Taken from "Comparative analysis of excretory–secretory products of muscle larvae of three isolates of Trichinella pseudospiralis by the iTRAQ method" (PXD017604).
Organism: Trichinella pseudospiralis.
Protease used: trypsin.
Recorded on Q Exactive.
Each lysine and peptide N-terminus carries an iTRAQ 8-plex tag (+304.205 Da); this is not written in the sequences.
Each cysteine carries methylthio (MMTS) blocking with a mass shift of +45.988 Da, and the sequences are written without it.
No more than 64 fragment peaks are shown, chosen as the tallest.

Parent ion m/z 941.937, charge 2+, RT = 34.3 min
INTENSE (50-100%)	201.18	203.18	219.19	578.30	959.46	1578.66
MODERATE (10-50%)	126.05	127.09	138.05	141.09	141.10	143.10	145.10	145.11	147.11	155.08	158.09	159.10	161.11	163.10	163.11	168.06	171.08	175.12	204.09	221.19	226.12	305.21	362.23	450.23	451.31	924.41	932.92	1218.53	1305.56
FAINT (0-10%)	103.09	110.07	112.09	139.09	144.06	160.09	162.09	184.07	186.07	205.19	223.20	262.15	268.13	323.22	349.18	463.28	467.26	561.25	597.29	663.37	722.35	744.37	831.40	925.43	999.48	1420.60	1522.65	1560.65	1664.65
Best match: GTDSGSDQSFFTSSR, 99%
Chemical formula: C71[13C]7H119N22[15N]O31; Calculated monoisotopic mass: 1881.8648 Da; Share of listed intensity explained: 30%; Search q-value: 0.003; From protein: GLIPR1-like protein 1 (GLIPR1L1, A0A0V1ECP8); Stretches of unproven order: S6-D7
Ion assignments:
175.12 y1
262.15 y2
349.18 y3
450.23 y4
597.29 y5
744.37 y6
831.40 y7
959.46 y8
1218.53 y11
1305.56 y12
1420.60 y13
362.23 b1
463.28 b2
578.30 b3
722.35 b5
924.41 b7
158.09 y1-NH3
932.92 p-H2O++
112.09 Imm-R-NH3